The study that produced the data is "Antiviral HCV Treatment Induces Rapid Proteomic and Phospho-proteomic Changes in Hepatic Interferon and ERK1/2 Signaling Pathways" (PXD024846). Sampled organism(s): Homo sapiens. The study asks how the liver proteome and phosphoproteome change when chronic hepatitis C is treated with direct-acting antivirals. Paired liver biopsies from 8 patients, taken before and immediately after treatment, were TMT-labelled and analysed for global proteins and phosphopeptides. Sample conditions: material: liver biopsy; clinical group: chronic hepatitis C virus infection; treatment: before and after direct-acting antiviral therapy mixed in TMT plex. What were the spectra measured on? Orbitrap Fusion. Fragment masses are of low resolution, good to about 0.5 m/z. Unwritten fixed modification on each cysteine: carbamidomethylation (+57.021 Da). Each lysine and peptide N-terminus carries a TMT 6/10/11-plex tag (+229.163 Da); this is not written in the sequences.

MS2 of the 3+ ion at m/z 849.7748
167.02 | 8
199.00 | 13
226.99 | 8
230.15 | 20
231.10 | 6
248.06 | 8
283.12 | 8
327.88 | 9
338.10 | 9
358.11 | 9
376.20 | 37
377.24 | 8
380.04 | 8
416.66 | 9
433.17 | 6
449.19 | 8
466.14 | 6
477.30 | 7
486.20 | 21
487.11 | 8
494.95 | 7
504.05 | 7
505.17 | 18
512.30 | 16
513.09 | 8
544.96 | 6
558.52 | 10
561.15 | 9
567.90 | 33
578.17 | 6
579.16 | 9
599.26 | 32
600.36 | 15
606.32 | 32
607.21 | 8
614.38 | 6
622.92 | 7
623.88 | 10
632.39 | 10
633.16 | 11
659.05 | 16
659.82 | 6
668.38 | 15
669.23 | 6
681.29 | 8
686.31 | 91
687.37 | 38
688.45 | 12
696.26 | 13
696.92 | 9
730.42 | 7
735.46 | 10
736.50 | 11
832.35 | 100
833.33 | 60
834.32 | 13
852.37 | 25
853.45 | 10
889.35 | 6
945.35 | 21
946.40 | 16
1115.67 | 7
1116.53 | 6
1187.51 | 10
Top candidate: QQLSPS[Phospho]PGQEAGILPETEK, probable
PTMs: phosphorylation on S6 | Chemical formula: C102[13C]8H182N25[15N]2O39P | Error: -0.4 ppm | Cleavages seen: 12 of 18 | Protein's organism: Homo sapiens | Stretches of unproven order: P5-E10, G12-I13
Identified fragments: 832.35: y5, 686.31: b4, 833.33: y5 isotope, 687.37: b4 isotope, 376.20: y1, 567.90: b9-H3PO4 2+, 606.32: y3, 599.26: b3, 852.37: b6-H3PO4, 486.20: b2, 945.35: y6, 505.17: y2, 600.36: b3 isotope, 696.26: b12-H3PO4 2+, 736.50: b12-H2O 2+, 632.39: b10-H3PO4 2+, 853.45: b6-H3PO4 isotope, 735.46: y4, 558.52: y8 2+, 416.66: y5 2+, 358.11: b1, 607.21: y3 isotope, 377.24: y1 isotope, 681.29: b10 2+, 487.11: b2 isotope, 1115.67: y8, 1116.53: y8 isotope